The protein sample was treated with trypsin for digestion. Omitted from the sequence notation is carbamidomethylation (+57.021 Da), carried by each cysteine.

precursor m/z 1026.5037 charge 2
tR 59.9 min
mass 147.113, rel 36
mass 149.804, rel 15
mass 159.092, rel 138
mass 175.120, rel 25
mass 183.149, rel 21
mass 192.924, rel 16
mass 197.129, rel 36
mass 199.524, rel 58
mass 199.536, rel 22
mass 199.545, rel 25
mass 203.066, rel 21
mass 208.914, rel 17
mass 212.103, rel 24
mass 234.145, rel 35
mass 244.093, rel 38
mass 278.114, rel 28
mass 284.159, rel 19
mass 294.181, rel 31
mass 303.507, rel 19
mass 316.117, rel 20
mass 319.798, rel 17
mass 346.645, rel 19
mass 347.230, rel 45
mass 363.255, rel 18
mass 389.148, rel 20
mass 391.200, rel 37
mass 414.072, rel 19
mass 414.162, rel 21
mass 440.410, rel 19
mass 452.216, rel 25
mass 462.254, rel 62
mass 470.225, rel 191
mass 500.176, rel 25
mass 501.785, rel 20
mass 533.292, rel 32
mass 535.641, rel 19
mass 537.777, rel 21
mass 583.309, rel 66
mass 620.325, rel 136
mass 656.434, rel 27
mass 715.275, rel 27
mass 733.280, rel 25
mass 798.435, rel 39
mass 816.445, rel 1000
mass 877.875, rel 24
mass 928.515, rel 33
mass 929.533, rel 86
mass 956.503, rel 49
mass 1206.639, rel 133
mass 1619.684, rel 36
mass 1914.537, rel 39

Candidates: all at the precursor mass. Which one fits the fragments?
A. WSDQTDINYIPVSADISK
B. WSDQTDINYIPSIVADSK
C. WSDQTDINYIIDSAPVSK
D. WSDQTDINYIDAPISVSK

Answer: A, WSDQTDINYIPVSADISK.

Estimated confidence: very strong
Peak labels:
147.11  y1
159.09  imm. W
197.13  internal PV
203.07  internal SD
234.15  y2
244.09  internal DQ
278.11  internal NY
284.16  internal PVS
347.23  y3
389.15  b3
391.20  internal INY
462.25  y4
470.23  internal PVSAD
500.18  b4-NH3
533.29  y5
583.31  internal PVSADI
620.33  y6
715.28  b6-H2O
733.28  b6
798.44  y8-H2O
816.45  y8
929.53  y9
1206.64  y11